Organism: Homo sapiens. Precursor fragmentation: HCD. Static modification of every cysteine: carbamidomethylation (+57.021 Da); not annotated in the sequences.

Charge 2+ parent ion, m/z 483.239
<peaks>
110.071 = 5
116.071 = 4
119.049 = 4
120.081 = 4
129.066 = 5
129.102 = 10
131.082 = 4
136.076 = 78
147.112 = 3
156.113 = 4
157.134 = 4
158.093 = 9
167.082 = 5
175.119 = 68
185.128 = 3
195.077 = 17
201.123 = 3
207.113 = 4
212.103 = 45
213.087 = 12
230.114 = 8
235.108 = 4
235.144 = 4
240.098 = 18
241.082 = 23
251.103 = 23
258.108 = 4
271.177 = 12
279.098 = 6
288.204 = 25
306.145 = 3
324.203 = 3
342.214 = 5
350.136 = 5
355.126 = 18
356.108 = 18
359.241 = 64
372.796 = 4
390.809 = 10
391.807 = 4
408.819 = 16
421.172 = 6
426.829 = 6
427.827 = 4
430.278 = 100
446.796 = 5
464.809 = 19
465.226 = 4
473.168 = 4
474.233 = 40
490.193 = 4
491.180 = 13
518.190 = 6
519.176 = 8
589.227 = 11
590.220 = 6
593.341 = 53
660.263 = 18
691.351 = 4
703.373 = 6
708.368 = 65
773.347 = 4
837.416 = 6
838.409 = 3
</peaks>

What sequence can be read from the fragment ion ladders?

The precursor is at m/z 483.239, its charge is 2+, and its neutral mass is 964.463 Da.

Here is the y series, read from the C-terminus and starting from water plus a proton (19.018):
y1 175.119: +156.101 = R
y2 288.204: +113.085 = L/I
y3 359.241: +71.037 = A
y4 430.278: +71.037 = A
y5 593.341: +163.063 = Y
y6 708.368: +115.027 = D
y7 837.416: +129.048 = E
Difference between MH+ and the last y ion: 128.05 = Q

The matched peptide reads QEDYAAIR and has a calculated mass of 964.461 Da. The steps do not tell L from I, so the letters chosen there are not shown by the ladders.

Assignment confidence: almost certain, 99%
Fragment assignments: 175.12 is y1, 288.20 is y2, 359.24 is y3, 430.28 is y4, 593.34 is y5, 708.37 is y6, 837.42 is y7, 258.11 is b2, 158.09 is y1-17, 271.18 is y2-17, 342.21 is y3-17, 240.10 is b2-18, 241.08 is b2-17, 355.13 is b3-18, 356.11 is b3-17, 518.19 is b4-18, 519.18 is b4-17, 589.23 is b5-18, 660.26 is b6-18, 773.35 is b7-18, 230.11 is a2, 474.23 is precursor-18^2, 157.13 is int(AI-28), 185.13 is int(AI), 207.11 is int(YA-28), 235.11 is int(YA), 251.10 is int(DY-28), 279.10 is int(DY), 306.15 is int(YAA), 350.14 is int(DYA), 421.17 is int(DYAA), 136.08 is Y immonium